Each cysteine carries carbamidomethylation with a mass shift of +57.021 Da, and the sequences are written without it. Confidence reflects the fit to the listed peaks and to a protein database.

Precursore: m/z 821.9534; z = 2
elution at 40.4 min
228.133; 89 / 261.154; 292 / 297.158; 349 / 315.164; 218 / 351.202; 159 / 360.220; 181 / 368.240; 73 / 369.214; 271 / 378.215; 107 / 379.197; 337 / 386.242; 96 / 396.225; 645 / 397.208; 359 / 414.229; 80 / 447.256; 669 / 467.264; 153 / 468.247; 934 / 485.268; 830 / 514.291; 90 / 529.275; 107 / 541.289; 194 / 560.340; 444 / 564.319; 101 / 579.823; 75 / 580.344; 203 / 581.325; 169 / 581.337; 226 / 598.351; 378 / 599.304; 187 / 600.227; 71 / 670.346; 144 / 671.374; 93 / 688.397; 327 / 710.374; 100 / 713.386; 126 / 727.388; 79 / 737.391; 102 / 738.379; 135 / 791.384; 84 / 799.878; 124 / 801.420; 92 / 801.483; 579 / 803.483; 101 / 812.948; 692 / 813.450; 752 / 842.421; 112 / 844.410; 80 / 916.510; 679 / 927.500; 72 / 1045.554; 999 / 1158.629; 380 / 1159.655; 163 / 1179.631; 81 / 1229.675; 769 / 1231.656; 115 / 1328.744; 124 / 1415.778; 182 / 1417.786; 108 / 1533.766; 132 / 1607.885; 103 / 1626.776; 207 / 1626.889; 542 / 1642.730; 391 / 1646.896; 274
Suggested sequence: QVSVALEDLQLSVGGK (confident, 99%)
Intensity explained: 70%; Backbone bonds with an ion: 12 of 15; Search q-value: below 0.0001; Protein match: Uncharacterized protein (CCNA_00594, A0A0H3C660); Precursor neutral mass: 1641.892 Da
Fragment assignments: 228.133 [b2]; 261.154 [y3]; 297.158 [b3-H2O]; 315.164 [b3]; 360.220 [y4]; 396.225 [b4-H2O]; 397.208 [b4-NH3]; 414.229 [b4]; 447.256 [y5]; 467.264 [b5-H2O]; 468.247 [b5-NH3]; 485.268 [b5]; 560.340 [y6]; 579.823 [y11++]; 580.344 [b6-H2O]; 581.325 [b6-NH3]; 598.351 [b6]; 671.374 [y7-NH3]; 688.397 [y7]; 710.374 [b7-NH3]; 727.388 [b7]; 801.483 [y8]; 812.948 [precursor-H2O++]; 813.450 [precursor-NH3++]; 842.421 [b8]; 916.510 [y9]; 1045.554 [y10]; 1158.629 [y11]; 1179.631 [b11-NH3]; 1229.675 [y12]; 1328.744 [y13]; 1415.778 [y14]

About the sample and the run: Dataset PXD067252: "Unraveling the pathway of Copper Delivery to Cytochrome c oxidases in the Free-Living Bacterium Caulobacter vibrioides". Sampled organism(s): Caulobacter vibrioides NA1000. Recorded for this sample: strain: NA1000; material: whole cells. The protein sample was treated with trypsin for digestion. Analysis was carried out on timsTOF Pro.